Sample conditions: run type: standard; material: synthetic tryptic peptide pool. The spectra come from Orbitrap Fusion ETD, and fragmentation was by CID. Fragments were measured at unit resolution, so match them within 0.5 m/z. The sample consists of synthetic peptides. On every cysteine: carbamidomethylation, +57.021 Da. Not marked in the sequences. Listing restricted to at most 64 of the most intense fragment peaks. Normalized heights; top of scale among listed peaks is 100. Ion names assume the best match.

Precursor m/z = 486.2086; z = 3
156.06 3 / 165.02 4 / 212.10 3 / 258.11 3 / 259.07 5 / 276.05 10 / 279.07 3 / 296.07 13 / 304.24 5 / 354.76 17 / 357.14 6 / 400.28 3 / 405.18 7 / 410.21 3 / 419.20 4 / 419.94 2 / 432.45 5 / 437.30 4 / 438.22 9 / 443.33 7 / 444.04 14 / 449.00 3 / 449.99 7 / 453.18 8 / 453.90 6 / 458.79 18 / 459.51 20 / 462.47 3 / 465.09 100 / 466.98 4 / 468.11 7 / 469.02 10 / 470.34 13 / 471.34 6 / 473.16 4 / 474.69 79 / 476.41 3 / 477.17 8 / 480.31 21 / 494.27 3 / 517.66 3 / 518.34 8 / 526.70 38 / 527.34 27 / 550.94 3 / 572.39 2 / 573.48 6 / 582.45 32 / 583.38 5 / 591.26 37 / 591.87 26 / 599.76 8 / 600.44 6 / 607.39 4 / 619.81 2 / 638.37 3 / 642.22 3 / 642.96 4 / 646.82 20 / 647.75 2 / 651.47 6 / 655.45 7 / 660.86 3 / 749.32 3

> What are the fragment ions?
156.06 y1 | 357.14 y3 | 470.34 y4 | 607.39 y5 | 354.76 y6 2+ | 419.20 y7 2+ | 526.70 y9 2+ | 591.26 y10 2+ | 276.05 b2 | 405.18 b3 | 749.32 b6 | 453.18 y4-NH3 | 582.45 y10-H2O 2+ | 258.11 b2-H2O | 480.31 precursor-H2O 3+ | 471.34 y4 isotope

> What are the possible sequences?
M[+15.9949]QESQETHISNH
Match confidence: 99%

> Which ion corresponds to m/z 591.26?
You are looking at y10 2+ at m/z 591.26, which corresponds to the last 10 residues (ESQETHISNH), charge 2+.

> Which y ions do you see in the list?
y1, y3, y4, y5, y6, y7, y9 and y10.